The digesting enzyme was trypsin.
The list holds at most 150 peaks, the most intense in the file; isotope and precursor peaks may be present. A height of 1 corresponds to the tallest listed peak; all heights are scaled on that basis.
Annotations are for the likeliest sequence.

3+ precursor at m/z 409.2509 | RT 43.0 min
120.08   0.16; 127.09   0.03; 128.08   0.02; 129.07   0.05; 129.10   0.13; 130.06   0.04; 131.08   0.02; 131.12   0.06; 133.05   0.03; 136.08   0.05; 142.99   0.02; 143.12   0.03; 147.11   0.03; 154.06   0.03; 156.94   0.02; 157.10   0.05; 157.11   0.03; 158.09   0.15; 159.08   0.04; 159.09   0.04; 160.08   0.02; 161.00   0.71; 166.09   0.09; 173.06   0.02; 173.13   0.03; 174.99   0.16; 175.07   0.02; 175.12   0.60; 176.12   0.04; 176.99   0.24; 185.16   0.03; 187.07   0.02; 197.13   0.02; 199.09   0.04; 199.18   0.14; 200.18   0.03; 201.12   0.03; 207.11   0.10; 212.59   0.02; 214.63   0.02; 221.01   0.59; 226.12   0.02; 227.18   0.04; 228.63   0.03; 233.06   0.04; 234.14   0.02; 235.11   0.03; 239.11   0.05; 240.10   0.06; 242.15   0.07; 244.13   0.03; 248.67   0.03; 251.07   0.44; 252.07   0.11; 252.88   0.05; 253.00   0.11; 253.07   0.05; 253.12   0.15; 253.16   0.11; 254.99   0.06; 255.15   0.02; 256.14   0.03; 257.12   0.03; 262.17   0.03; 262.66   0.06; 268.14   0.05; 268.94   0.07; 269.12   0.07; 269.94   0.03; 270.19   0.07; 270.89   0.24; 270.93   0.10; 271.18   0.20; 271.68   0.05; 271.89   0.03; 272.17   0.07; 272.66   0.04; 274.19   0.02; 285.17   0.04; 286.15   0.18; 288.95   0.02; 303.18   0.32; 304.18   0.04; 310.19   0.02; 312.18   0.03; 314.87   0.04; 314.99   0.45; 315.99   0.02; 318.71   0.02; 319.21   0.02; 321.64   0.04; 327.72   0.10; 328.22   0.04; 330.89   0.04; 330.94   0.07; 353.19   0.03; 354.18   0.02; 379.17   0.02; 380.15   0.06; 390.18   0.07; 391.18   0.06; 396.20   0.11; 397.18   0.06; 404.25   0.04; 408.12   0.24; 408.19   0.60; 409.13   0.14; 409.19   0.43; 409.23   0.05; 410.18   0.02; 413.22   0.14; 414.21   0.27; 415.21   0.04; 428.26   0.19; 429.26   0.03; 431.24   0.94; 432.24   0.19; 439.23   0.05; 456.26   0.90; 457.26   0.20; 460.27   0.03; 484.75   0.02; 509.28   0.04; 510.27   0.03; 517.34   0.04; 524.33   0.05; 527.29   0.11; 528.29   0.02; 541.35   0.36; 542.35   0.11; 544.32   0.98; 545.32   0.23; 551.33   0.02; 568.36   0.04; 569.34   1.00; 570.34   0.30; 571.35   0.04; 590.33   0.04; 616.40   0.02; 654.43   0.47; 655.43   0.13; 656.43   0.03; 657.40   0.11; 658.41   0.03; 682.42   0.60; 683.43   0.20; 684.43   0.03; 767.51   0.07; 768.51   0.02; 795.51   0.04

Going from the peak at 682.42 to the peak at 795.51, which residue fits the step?
For a gap of 113.09, the match is leucine or isoleucine (L/I), with residue mass 113.08.

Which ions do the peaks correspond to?
127.09 (b2-NH3²⁺), 157.11 (y1-H2O), 158.09 (y1-NH3), 159.08 (int GE-CO), 175.12 (y1), 176.12 (y1 iso1), 187.07 (int GE), 199.18 (int LL-CO), 200.18 (int LL-CO iso1), 227.18 (int LL), 228.63 (b4²⁺), 242.15 (int LQ), 253.16 (b2-NH3), 257.12 (int QQ), 270.19 (b2), 272.66 (y4²⁺), 285.17 (y2-H2O), 286.15 (y2-NH3), 303.18 (y2), 304.18 (y2 iso1), 310.19 (b3-NH3), 413.22 (y3-H2O), 414.21 (y3-NH3), 415.21 (y3-NH3 iso1), 428.26 (a4), 429.26 (a4 iso1), 431.24 (y3), 432.24 (y3 iso1), 439.23 (b4-NH3), 456.26 (b4), 457.26 (b4 iso1), 527.29 (y4-NH3), 528.29 (y4-NH3 iso1), 541.35 (a5), 542.35 (a5 iso1), 544.32 (y4), 545.32 (y4 iso1), 551.33 (b5-H2O), 569.34 (b5), 570.34 (b5 iso1), 571.35 (b5 iso2), 654.43 (a6), 655.43 (a6 iso1), 656.43 (a6 iso2), 657.40 (y5), 658.41 (y5 iso1), 682.42 (b6), 683.43 (b6 iso1), 684.43 (b6 iso2), 767.51 (a7), 768.51 (a7 iso1), 795.51 (b7)

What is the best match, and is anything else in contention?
{"LRGELLLQQR": "near certain, 99%"}

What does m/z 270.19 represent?
The ion b2 gives the peak at m/z 270.19; it corresponds to the first 2 residues (LR), charge 1+.